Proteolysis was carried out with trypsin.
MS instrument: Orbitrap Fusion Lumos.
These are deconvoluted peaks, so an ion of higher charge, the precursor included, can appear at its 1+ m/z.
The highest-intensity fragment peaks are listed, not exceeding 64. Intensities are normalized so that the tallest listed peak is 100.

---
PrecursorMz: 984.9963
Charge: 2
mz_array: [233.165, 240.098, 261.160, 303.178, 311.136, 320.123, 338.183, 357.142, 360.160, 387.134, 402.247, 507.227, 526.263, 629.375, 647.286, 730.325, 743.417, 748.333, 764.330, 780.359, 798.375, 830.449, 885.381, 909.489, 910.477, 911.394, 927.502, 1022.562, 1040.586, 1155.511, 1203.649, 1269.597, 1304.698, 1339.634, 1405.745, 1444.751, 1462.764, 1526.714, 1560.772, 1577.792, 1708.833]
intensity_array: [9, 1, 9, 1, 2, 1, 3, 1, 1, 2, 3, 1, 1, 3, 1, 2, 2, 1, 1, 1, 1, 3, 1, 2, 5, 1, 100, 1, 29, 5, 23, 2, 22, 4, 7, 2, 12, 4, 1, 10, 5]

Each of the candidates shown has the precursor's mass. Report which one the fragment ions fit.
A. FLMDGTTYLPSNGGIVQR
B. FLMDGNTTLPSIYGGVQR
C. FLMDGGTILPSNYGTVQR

Option A.

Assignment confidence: 0.99
Explained peaks: 303.178 y2 +QR; 402.247 y3 +V; 629.375 y6 +GGI; 743.417 y7 +N; 830.449 y8 +S; 927.502 y9 +P; 1040.586 y10 +L; 1203.649 y11 +Y; 1304.698 y12 +T; 1405.745 y13 +T; 1462.764 y14 +G; 1577.792 y15 +D; 1708.833 y16 +M; 261.160 b2 +FL; 507.227 b4 +MD; 909.489 y9-H2O; 910.477 y9-NH3; 1444.751 y14-H2O; 1560.772 y15-NH3; 647.286 b6-H2O; 748.333 b7-H2O; 911.394 b8-H2O; 233.165 a2; 360.160 int LMD; 526.263 int PSNGGI